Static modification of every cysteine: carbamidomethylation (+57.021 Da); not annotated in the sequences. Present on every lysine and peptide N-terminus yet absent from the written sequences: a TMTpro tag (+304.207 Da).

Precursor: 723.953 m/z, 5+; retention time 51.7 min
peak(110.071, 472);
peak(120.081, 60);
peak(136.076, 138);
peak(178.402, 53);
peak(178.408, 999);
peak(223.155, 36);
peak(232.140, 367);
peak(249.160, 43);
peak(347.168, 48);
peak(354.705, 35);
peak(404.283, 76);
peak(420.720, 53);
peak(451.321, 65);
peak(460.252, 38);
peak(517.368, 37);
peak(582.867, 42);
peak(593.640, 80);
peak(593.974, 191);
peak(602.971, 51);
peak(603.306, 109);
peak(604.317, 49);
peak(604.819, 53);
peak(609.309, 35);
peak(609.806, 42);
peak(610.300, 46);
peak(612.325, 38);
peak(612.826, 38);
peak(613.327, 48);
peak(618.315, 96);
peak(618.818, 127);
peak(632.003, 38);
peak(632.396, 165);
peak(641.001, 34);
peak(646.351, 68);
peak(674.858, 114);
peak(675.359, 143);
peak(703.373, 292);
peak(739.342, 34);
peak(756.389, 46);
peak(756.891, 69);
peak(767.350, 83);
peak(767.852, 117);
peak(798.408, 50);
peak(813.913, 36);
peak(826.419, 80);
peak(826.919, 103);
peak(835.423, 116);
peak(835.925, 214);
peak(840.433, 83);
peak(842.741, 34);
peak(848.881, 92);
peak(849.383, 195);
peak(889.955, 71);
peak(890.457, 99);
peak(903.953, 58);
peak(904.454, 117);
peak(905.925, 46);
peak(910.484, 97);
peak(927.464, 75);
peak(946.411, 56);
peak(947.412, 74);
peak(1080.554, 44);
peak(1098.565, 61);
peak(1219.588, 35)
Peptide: VLDYDTSHIYTGHIYGEEGSFSHGSVIDGR
How sure: confident, 99%
Modifications: only the fixed ones
Formula: C154[13C]7H236N40[15N]2O53
Share of listed intensity explained: 60%
Bonds covered: 19 of 29
Source protein: Disintegrin and metalloproteinase domain-containing protein 10 (ADAM10, O14672)
Protein positions: 94-123
Organism: Homo sapiens
Observed mass: 3614.729 Da
Order not shown by the fragments: Y4-D5, T6-S7, T11-G12, G16-F21, S25-V26, G29-R30
Interpreted peaks: 110.07 H immonium | 232.14 y2 | 703.37 y7 | 835.93 b12++ isotope | 632.40 b3 | 675.36 b9++ isotope | 136.08 Y immonium | 618.82 b8++ isotope | 767.85 y15++ isotope | 904.45 b13++ isotope | 835.42 b12++ | 674.86 b9++ | 603.31 b13+++ isotope | 826.92 b12-H2O++ isotope | 910.48 b5 | 618.32 b8++ | 848.88 y16++ | 840.43 y8 | 767.35 y15++ | 826.42 b12-H2O++ | 404.28 b1 | 927.46 y9 | 756.89 b10++ isotope | 646.35 y6 | 1098.57 b7 | 120.08 F immonium | 903.95 b13++ | 420.72 y8++ | 602.97 b13+++ | 347.17 y3 | 756.39 b10++ | 1080.55 b7-H2O | 609.81 b8-H2O++ isotope | 460.25 y4 | 517.37 b2 | 609.31 b8-H2O++

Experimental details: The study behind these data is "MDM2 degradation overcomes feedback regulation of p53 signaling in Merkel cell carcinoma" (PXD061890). This one is from Homo sapiens. Cleaved with trypsin. Run on Orbitrap Fusion Lumos, fragmented with HCD.